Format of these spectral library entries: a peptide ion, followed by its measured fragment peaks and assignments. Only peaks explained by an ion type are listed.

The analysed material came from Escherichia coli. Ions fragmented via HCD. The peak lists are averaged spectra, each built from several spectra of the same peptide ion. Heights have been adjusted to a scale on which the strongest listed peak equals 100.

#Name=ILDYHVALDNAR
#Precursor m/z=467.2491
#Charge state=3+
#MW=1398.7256
                  m/z    Relative intensity            assignment
-----------------------------------------------------------------
              110.072                    82            H immonium
              112.087                     4         R-17 immonium
              136.076                    41            Y immonium
              143.118                     5             int VA-28
              157.134                     5             int AL-28
              158.092                     6                 y1-17
              171.113                     5                int VA
              175.119                    30                    y1
              185.129                     4                int AL
              186.087                     3                int NA
              199.180                    38                    a2
              201.123                    12             int LD-28
              209.140                    19             int HV-28
              227.175                     7                    b2
              229.117                     7                int LD
              237.135                    15                int HV
              246.156                     6                    y2
              273.135                     9             int YH-28
              301.130                    22                int YH
              308.171                     2               int HVA
              343.172                     5                 y3-17
              360.199                    31                    y3
              400.198                     7               int YHV
              416.156                    37               int DYH
              448.241                    21                 y8^2+
              458.199                     3                 y4-17
              475.226                    13                    y4
              515.225                     7              int DYHV
              529.242                    15              int LDYH
              529.773                     7                 y9^2+
              587.284                     6                y10^2+
              588.310                    21                    y5
              642.323                     4                    b5
              643.828                     8                y11^2+
              659.347                   100                    y6
              758.415                    72                    y7
              895.474                    12                    y8
END
ID confidence: very strong

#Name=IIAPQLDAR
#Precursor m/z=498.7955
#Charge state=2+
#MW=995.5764
                  m/z    Relative intensity            assignment
-----------------------------------------------------------------
              101.071                     9            Q immonium
              112.087                     6         R-17 immonium
              141.102                     8             int AP-28
              157.109                     2                 y1-18
              157.134                     6             int IA-28
              158.092                    12                 y1-17
              169.097                    11                int AP
              175.119                    55                    y1
              185.129                     5                int IA
              198.124                     6             int PQ-28
              199.181                   100                    a2
              226.119                    25                int PQ
              227.176                    50                    b2
              229.131                     5                 y2-17
              246.156                    85                    y2
              292.661                     3              y5-18^2+
              297.156                     5               int APQ
              298.213                     3                    b3
              339.202                     6               int PQL
              341.680                     8              y6-17^2+
              344.157                     3                 y3-17
              350.193                    30                 y6^2+
              361.184                     9                    y3
              454.231                    11              int PQLD
              457.241                     3                 y4-17
              474.268                    21                    y4
              584.315                     3                 y5-18
              585.301                    10                 y5-17
              602.326                    33                    y5
              682.353                     7                 y6-17
              699.378                    75                    y6
              752.407                     3                 y7-18
              753.393                     6                 y7-17
              770.415                    72                    y7
              883.501                    14                    y8
END
ID confidence: very strong

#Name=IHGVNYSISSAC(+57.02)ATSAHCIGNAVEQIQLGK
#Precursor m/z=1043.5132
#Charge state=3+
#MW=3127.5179
                  m/z    Relative intensity            assignment
-----------------------------------------------------------------
              223.156                    17                    a2
              251.151                   100                    b2
              308.173                    32                    b3
              317.220                    25                    y3
              379.247                    10                    a4
              407.242                    20                    b4
              427.268                     7                 y4-18
              428.259                     8                 y4-17
              445.279                    25                    y4
              521.289                    10                    b5
              656.354                     4                    a6
              684.349                    16                    b6
              686.425                    10                    y6
              771.384                     8                    b7
              815.468                    17                    y7
              816.461                     7            y7 isotope
              866.458                     8                 b8-18
              884.465                     9                    b8
              914.537                    10                    y8
              985.583                    10                    y9
             1099.618                     8                   y10
             1156.638                    49                   y11
             1269.719                    16                   y12
END
ID confidence: very strong

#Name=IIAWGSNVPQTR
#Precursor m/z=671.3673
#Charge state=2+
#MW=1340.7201
                  m/z    Relative intensity            assignment
-----------------------------------------------------------------
              157.134                     4             int IA-28
              158.092                     4                 y1-17
              159.092                    26            W immonium
              175.119                    21                    y1
              185.128                     5                int IA
              199.181                    69                    a2
              226.118                     7                int PQ
              227.176                    57                    b2
              230.130                    12             int AW-28
              258.123                    13                int AW
              298.213                    22                    b3
              315.141                     4               int AWG
              484.248                    13                 y4-17
              501.279                    67                    y4
              600.346                    11                    y5
              606.312                     9             y11-17^2+
              714.390                    22                    y6
              801.422                    22                    y7
              840.435                     4                 y8-18
              858.444                   100                    y8
             1044.524                    45                    y9
             1115.560                    71                   y10
END
ID confidence: very strong